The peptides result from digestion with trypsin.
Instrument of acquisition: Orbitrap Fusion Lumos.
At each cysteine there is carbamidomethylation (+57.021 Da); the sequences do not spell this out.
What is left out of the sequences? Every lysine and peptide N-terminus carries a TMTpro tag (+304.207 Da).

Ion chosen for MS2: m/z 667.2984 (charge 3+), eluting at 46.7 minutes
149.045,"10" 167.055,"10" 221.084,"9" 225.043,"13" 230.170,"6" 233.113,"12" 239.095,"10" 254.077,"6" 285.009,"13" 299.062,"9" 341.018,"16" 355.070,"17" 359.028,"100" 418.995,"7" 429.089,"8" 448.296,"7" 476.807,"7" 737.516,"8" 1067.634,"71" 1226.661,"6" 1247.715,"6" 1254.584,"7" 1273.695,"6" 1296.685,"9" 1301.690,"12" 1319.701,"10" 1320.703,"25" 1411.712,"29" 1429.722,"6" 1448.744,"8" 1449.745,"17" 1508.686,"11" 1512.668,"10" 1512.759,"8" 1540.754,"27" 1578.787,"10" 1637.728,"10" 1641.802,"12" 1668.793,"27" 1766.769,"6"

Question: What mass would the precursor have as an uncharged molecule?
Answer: Computed: 1998.873 Da. Method: (m/z − 1.00728) × 3.

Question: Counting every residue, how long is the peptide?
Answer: Residue count: 12.

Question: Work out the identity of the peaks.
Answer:
233.113: y2
737.516: b1
448.296: b3(2+)
476.807: b4(2+)
1067.634: b5
1296.685: b7-H3PO4
1411.712: b8-H3PO4
1540.754: b9-H3PO4

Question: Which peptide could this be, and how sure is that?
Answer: KGTGDCS(ph)DEEVD - 0.99

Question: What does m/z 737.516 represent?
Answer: The signal at m/z 737.516 is annotated b1: the first residue (K), charge 1+.

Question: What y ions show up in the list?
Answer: y2.

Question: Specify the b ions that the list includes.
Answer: b1, b3, b4 and b5.